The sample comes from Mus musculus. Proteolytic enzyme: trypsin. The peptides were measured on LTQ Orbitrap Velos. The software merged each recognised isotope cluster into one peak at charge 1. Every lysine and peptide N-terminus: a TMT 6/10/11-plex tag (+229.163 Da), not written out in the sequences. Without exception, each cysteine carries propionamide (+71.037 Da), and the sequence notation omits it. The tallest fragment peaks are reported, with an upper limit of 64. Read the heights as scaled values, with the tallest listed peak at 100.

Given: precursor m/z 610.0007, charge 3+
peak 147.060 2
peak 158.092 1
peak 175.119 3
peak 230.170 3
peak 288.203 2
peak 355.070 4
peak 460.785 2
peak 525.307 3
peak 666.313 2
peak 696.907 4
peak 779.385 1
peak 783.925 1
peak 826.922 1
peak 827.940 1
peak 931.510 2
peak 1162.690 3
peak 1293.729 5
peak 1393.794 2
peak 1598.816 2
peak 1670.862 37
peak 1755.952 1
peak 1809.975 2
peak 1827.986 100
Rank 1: GKFEELMVCSR, 90%
Calculated monoisotopic mass: 1826.9789 Da
Share of listed intensity explained: 70%
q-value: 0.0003
Source protein: Huntingtin-interacting protein 1 (Hip1, Q8VD75)
Residues: 890-900
Measured neutral mass: 1826.980 Da
Order not fixed by the main ion series: G1-E4
Matched peaks: 158.092 y1-NH3, 175.119 y1, 230.170 whole tag, 460.785 b4++, 525.307 b5++, 666.313 y5, 696.907 b8++, 779.385 y6, 783.925 b9++, 1162.690 b6, 1293.729 b7, 1827.986 p